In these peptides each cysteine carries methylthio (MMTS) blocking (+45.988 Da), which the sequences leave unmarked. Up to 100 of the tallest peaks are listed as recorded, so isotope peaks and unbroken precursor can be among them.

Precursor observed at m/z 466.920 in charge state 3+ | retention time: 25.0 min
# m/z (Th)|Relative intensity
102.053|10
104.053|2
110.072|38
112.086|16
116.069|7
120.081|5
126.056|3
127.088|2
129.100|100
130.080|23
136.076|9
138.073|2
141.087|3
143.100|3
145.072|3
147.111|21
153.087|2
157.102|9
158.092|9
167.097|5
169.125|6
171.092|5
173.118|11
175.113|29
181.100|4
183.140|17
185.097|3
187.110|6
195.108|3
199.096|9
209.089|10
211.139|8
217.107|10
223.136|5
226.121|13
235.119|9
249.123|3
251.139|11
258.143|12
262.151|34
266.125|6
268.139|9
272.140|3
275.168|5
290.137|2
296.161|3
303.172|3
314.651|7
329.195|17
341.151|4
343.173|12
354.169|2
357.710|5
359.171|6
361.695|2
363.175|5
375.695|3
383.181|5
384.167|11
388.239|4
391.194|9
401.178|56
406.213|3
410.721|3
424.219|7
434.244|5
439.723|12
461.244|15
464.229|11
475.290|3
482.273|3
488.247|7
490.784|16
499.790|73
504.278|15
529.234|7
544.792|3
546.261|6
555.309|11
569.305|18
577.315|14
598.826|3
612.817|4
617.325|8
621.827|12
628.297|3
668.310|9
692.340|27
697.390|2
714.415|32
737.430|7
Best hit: REDQRPIIESR
P(correct): 0.99
Calculated monoisotopic mass: 1397.7375 Da | Intensity explained: 38% | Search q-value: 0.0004 | Stretches of unproven order: E2-D3, P6-I7
Fragment annotation: 102.053 = immonium E, 112.086 = immonium R-NH3, 158.092 = y1-NH3, 262.151 = y2, 268.139 = b2-H2O, 343.173 = b5 2+, 357.710 = y6 2+, 383.181 = b6-NH3 2+, 391.194 = y3, 401.178 = b3, 439.723 = b7-NH3 2+, 461.244 = prec-NH3 3+, 490.784 = y8-H2O 2+, 499.790 = y8 2+, 504.278 = y4, 529.234 = b4, 569.305 = b9 2+, 612.817 = b10 2+, 621.827 = y10 2+, 668.310 = b5-NH3, 697.390 = y6-NH3, 714.415 = y6

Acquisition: Species of origin: Campylobacter jejuni subsp. jejuni 81116. The study characterises the oxidative Dsb disulfide-bond system of Campylobacter jejuni, combining structural and biochemical work on two monomeric DsbA proteins. Comparative proteomics of periplasmic extracts compared wild-type cells with a double mutant lacking DsbA1 and C8J_1298, with three biological replicates each, to identify Dsb substrates. Sample conditions: strain: 81116; genome: CP000814; material: cells; extract: periplasmic proteins (osmotic shock, TCA precipitation); medium: BHI with 5% fetal bovine serum; time: 16-18 h; setting: microaerobic, 37 °C. Cleaved with trypsin. MS/MS acquired on Q Exactive.